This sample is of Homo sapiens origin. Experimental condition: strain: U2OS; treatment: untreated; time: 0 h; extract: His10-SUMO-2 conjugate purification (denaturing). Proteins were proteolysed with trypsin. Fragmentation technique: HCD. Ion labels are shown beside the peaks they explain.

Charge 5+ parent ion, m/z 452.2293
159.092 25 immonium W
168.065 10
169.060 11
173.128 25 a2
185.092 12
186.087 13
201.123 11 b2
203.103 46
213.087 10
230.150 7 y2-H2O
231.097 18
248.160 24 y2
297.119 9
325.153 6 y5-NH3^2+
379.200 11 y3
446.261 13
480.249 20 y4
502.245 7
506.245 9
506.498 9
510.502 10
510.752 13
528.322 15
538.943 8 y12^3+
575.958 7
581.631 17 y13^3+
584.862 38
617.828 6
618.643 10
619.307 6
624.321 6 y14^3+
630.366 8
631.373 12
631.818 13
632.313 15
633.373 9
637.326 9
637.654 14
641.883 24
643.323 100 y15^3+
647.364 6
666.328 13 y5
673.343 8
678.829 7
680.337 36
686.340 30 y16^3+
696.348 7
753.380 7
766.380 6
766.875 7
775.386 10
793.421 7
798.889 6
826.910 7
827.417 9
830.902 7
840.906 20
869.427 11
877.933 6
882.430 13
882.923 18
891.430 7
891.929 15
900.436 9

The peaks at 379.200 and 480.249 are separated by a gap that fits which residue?
Taking the difference yields 101.049, in agreement with threonine (T), residue mass 101.048.

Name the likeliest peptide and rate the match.
VTEGQQERLERQHWTMTK [99%]

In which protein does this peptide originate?
Transcription intermediary factor 1-beta (TRIM28, Q13263), residues 320 to 337.

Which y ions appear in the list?
y2, y3, y4, y5, y12, y13, y14, y15 and y16.

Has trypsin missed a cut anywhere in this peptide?
Total missed: 2 (after R8 and R11).

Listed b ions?
b2.